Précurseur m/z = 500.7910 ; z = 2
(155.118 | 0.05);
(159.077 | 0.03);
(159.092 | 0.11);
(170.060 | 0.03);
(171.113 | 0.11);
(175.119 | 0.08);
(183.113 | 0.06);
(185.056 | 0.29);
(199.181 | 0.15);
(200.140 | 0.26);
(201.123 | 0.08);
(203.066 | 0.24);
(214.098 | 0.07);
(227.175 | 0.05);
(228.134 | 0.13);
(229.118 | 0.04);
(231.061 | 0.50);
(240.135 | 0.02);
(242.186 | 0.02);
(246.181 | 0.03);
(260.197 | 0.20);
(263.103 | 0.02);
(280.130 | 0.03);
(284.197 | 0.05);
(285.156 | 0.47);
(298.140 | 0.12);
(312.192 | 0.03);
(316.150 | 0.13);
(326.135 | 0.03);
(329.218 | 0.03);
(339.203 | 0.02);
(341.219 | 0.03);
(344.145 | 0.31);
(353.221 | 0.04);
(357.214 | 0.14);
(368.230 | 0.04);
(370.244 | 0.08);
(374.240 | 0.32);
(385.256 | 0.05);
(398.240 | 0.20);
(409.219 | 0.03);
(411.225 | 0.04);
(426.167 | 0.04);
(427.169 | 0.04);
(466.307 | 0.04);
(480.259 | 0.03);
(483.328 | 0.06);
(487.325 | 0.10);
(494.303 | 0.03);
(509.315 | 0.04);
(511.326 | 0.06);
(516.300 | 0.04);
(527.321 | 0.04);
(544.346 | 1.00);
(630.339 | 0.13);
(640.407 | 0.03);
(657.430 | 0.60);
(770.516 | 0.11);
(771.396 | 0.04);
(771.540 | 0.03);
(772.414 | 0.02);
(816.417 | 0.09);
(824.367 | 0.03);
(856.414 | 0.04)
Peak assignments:
260.197  y2
374.240  y3
487.325  y4
544.346  y5
657.430  y6
329.218  y6 2+
770.516  y7
231.061  b2
344.145  b3
242.186  y2-H2O
357.214  y3-NH3
527.321  y5-NH3
640.407  y6-NH3
326.135  b3-H2O
203.066  a2
316.150  a3
171.113  LG internal
199.181  LL-CO internal
200.140  IN-CO internal
201.123  DL-CO internal
227.175  LL internal
228.134  IN internal
229.118  DL internal
284.197  LLG internal
285.156  GIN internal
341.219  INL internal
398.240  LGIN internal
Proposed peptide: DDLLGINLK - 70%; else DDLIGINLK - 30%
I/L variants: identical fragment masses.
Neutral mass: 999.567 Da

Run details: The proteins had been digested by trypsin. Acquisition was done on Q Exactive.